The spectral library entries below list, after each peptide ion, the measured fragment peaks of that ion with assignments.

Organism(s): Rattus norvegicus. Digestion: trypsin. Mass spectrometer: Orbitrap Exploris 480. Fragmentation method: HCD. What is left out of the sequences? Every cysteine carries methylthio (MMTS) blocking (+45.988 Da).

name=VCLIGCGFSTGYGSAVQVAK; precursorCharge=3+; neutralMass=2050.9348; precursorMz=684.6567
|m/z|Abund|label|
|:-:|:-:|:-:|
|110.072|119||
|120.081|664|immonium F|
|129.102|221|y1-H2O|
|130.065|135||
|130.086|136|y1-NH3|
|136.076|999|immonium Y|
|147.113|256|y1|
|159.092|216||
|159.113|121|y3++|
|171.113|135|int. IG|
|173.128|178||
|175.119|113||
|187.108|135||
|187.144|103||
|193.097|131||
|197.129|88||
|199.108|100||
|199.181|239|int. LI-CO|
|201.124|170|y2-NH3|
|215.139|132||
|217.137|128||
|218.151|137|y2|
|221.076|273|a2|
|227.176|145|int. LI|
|228.135|102|int. VQ|
|243.135|91||
|249.073|420|b2|
|282.182|106||
|287.099|99||
|317.219|105|y3|
|342.205|116||
|362.158|382|b3|
|383.121|89||
|428.293|158||
|445.276|101|y4|
|518.249|180||
|538.307|146||
|544.353|144|y5|
|615.383|178|y6|
|686.362|137||
|695.442|198||
|702.414|205|y7|
|759.438|807|y8|
|781.424|98||
|807.393|94||
|815.404|139||
|879.484|100||
|910.476|136||
|914.467|131||
|922.499|207|y9|
|938.471|139||
|971.484|172||
|979.521|316|y10|
|1019.493|94||
|1026.564|105||
|1027.558|118||
|1035.478|317||
|1069.508|131||
|1075.599|258||
|1080.572|124|y11|
|1131.583|93||
|1142.591|133||
|1167.602|121|y12|
|1168.588|218||
Confidence: 0.99

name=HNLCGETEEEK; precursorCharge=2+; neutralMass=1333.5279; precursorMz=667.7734
|m/z|Abund|label|
|:-:|:-:|:-:|
|110.071|999|immonium H|
|129.102|100|y1-H2O|
|130.086|76|y1-NH3|
|138.066|55||
|147.113|146|y1|
|155.092|26||
|195.088|57||
|200.140|40|int. NL-CO|
|207.088|107||
|224.113|35|a2|
|228.135|16|int. NL|
|231.097|20|int. ET|
|234.098|14|b2-H2O|
|235.082|64|b2-NH3|
|240.132|19||
|241.082|15|int. EE-H2O|
|252.109|460|b2|
|258.145|98|y2-H2O|
|259.092|28|int. EE|
|276.155|131|y2|
|347.182|113|b3-H2O|
|348.178|17||
|360.139|16|int. ETE|
|365.193|95|b3|
|387.188|66|y3-H2O|
|405.198|60|y3|
|456.670|13|b8-H2O++|
|514.188|34|b4|
|534.238|27|y4|
|535.231|13||
|571.203|15||
|571.299|24||
|635.289|76|y5|
|650.253|29||
|658.766|70|precursor-H2O++|
|659.259|181|precursor-NH3++|
|700.252|80|b6|
|764.320|13||
|783.292|26|b7-H2O|
|784.276|17|b7-NH3|
|801.302|46|b7|
|808.288|13||
|821.352|102|y7|
|912.336|25|b8-H2O|
|913.323|20|b8-NH3|
|930.348|83|b8|
|931.339|22||
|945.464|25||
|952.347|19|y8-H2O|
|970.349|244|y8|
|1031.395|22|a9|
|1042.365|28|b9-NH3|
|1059.386|121|b9|
|1065.438|12||
|1083.434|311|y9|
|1141.584|100||
|1163.404|12||
|1171.417|14||
|1179.463|15|y10-H2O|
|1180.459|43|y10-NH3|
|1188.440|74|b10|
|1189.427|42||
|1197.477|357|y10|
|1208.439|106||
Confidence: 0.99

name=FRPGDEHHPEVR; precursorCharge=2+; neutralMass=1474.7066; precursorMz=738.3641
|m/z|Abund|label|
|:-:|:-:|:-:|
|110.071|48|immonium H|
|120.081|51|immonium F|
|121.634|31||
|175.119|438|y1|
|227.102|44|int. PE|
|262.155|45||
|274.149|53||
|274.187|999|y2|
|287.112|56||
|287.150|706|b2-NH3|
|287.189|29||
|304.177|548|b2|
|326.169|49|int. PEV|
|440.248|45||
|476.267|38||
|483.255|107|y4-NH3|
|500.282|211|y4|
|573.172|55||
|573.279|807|b5|
|586.775|436|y10++|
|601.765|84|b10++|
|637.327|115||
|651.304|65|b11++|
|659.806|58||
|673.273|45|int. PGDEHH|
|699.330|54||
|702.315|176|b6|
|708.343|255||
|717.342|68||
|720.835|65||
|721.347|40||
|729.354|293|precursor-H2O++|
|729.850|966|precursor-NH3++|
|774.399|240|y6|
|839.371|101|b7|
|886.403|40|y7-NH3|
|903.440|777|y7|
|948.412|44||
|976.445|322|b8|
|1083.768|47||
|1112.475|50||
|1172.226|53||
|1172.543|920|y10|
|1202.530|801|b10|
|1274.587|59||
|1301.588|190|b11|
|1319.605|54||
Confidence: 0.99

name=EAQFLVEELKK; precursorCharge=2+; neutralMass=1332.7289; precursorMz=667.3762
|m/z|Abund|label|
|:-:|:-:|:-:|
|110.071|156||
|120.081|108|immonium F|
|129.102|303|y1-H2O|
|130.086|159|y1-NH3|
|136.076|312||
|147.113|354|y1|
|158.092|202||
|169.133|127||
|173.092|131|a2|
|175.119|93||
|183.076|135|b2-H2O|
|185.165|999||
|186.088|130||
|200.103|113||
|213.160|407||
|214.120|76||
|239.114|92||
|242.151|98||
|244.093|121||
|250.119|94||
|275.207|115|y2|
|294.147|107||
|311.135|406|b3-H2O|
|327.204|147||
|329.147|239|b3|
|341.108|85||
|458.204|168|b4-H2O|
|461.170|105||
|462.174|136||
|517.333|84|y4|
|558.332|138|y9-H2O++|
|558.825|207|y9-NH3++|
|598.358|198||
|646.378|271|y5|
|656.375|243||
|657.888|128||
|658.374|271|precursor-H2O++|
|745.445|497|y6|
|771.394|79||
|807.390|200||
|819.338|143||
|849.443|114||
|858.529|443|y7|
|932.359|77||
|933.374|220||
|934.371|351||
|935.370|397||
|978.462|144||
|986.487|116||
|1004.416|78||
|1005.617|466||
|1006.417|143||
|1006.646|204||
|1016.381|87||
|1091.527|114||
|1102.404|80||
|1103.454|84||
|1118.454|96||
|1119.454|309||
|1120.455|641||
|1121.472|181||
|1122.521|76||
|1133.680|93||
|1136.565|96||
Confidence: 0.99

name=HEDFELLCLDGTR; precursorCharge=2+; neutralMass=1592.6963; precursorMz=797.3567
|m/z|Abund|label|
|:-:|:-:|:-:|
|110.071|999|immonium H|
|120.081|151|immonium F|
|126.055|88||
|129.102|76||
|133.061|156||
|136.076|86||
|138.066|63||
|147.113|106||
|175.119|103|y1|
|183.149|53||
|204.087|52||
|228.134|87||
|235.093|50||
|239.114|222|a2|
|244.093|215||
|249.096|113|b2-H2O|
|258.107|57||
|267.109|590|b2|
|330.128|51||
|333.188|419|y3|
|364.126|93|b3-H2O|
|373.209|231||
|382.136|198|b3|
|393.089|83||
|461.253|50||
|492.766|55||
|493.265|59||
|529.204|85|b4|
|556.769|62||
|571.311|143||
|658.248|161|b5|
|672.354|105||
|710.295|208|y6|
|771.330|128|b6|
|779.346|88||
|788.350|127|precursor-H2O++|
|800.405|135||
|801.409|146||
|819.428|49||
|820.426|57||
|823.378|223|y7|
|884.414|109|b7|
|913.488|98||
|914.492|98||
|936.464|231|y8|
|948.487|61||
|984.526|183||
|985.528|244||
|1065.508|177|y9|
|1076.522|67||
|1077.529|87||
|1083.600|158||
|1084.599|256||
|1111.527|100||
|1112.528|164||
|1182.669|60||
|1183.667|93||
|1188.564|54||
|1205.589|73||
|1212.573|273|y10|
|1261.523|97|b10|
|1327.603|736|y11|
|1441.670|57||
|1456.645|457|y12|
Confidence: 0.99